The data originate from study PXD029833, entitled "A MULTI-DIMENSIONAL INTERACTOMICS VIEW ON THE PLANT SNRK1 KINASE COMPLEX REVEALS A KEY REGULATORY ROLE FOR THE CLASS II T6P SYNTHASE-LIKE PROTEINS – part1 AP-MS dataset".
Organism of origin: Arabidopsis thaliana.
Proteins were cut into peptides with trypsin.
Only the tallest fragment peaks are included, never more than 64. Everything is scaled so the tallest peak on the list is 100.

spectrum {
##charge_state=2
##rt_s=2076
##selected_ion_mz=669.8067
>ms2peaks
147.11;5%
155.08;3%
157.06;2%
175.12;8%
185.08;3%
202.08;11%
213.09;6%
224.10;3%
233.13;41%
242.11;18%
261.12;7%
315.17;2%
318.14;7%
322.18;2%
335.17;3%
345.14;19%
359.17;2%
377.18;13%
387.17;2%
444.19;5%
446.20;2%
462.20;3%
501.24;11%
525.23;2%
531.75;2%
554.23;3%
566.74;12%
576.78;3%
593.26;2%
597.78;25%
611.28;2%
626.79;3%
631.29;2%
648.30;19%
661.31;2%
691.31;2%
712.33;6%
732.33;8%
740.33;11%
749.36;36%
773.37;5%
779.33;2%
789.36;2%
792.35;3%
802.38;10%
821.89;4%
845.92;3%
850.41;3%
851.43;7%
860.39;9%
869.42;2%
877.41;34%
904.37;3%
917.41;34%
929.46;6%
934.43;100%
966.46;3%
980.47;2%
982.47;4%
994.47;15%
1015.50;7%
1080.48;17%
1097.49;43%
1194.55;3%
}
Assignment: SGPYGQTFRPDN
Assignment confidence: 0.99
Theoretical neutral mass: 1337.6000 Da
Intensity explained: 76%
Backbone bonds with an ion: 8 of 11
Stretches of unproven order: S1-G2, P10-N12
Peak annotations: 155.08 internal GP, 213.09 internal PD, 224.10 b3-H2O, 233.13 internal PY-CO, 242.11 b3, 261.12 internal PY, 318.14 internal GPY, 345.14 y3, 359.17 internal QTF-H2O, 377.18 internal QTF, 387.17 b4-H2O, 444.19 b5-H2O, 446.20 internal PYGQ, 462.20 b5, 501.24 y4, 597.78 y10²⁺, 631.29 y5-NH3, 648.30 y5, 732.33 y6-NH3, 749.36 y6, 860.39 y7-NH3, 877.41 y7, 917.41 y8-NH3, 934.43 y8, 994.47 b9, 1080.48 y9-NH3, 1097.49 y9, 1194.55 y10